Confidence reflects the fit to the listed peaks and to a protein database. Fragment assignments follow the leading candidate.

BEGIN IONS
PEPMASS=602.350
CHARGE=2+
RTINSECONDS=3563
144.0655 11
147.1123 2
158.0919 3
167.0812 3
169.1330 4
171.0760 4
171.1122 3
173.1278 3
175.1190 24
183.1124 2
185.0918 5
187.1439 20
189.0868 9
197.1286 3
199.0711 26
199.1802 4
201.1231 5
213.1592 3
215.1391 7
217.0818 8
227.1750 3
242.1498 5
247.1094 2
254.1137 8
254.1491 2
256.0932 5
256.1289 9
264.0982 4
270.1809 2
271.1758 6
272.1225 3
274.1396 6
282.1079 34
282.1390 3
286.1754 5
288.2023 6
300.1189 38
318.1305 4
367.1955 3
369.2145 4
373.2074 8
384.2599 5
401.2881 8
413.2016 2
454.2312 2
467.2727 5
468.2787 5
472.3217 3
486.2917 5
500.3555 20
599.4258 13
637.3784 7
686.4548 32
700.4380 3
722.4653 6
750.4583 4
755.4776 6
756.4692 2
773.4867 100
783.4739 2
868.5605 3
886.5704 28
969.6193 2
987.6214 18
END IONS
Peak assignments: y1 (175.1190), y2 (288.2023), y3 (401.2881), y4 (500.3555), y5 (599.4258), y6 (686.4548), y7 (773.4867), y8 (886.5704), y9 (987.6214), b2 (217.0818), b3 (318.1305), y1-17 (158.0919), y2-17 (271.1758), y3-17 (384.2599), y7-18 (755.4776), y7-17 (756.4692), y8-18 (868.5605), y9-18 (969.6193), b2-18 (199.0711), b3-18 (300.1189), b4-18 (413.2016), a2 (189.0868), internal-LS-28 (173.1278), internal-LS-18 (183.1124), internal-TL-28 (187.1439), internal-TL-18 (197.1286), internal-LI-28 (199.1802), internal-LS (201.1231), internal-VL (213.1592), internal-TL (215.1391), internal-LI (227.1750), internal-SSV-18 (256.1289), internal-SSV (274.1396), internal-SVV (286.1754), internal-SSVV (373.2074)
Candidate sequences:
  DTTLSSVVLIR (prob. 99%)
PTMs: none
Chemical formula: C52H94N14O18
Calculated mass: 1202.6871 Da
Matched intensity: 75%
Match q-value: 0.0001
Protein: Isopenicillin N synthase (MMYC01_200574, A0A175WGJ3)
Residues the ladder does not order: D1-T2

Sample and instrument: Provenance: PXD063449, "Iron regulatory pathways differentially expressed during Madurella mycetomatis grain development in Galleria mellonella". The biological material was derived from Madurella mycetomatis. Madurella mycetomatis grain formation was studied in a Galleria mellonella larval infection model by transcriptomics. Enzymatic digestion was performed using trypsin. Mass spectrometer Q Exactive, fragmentation HCD.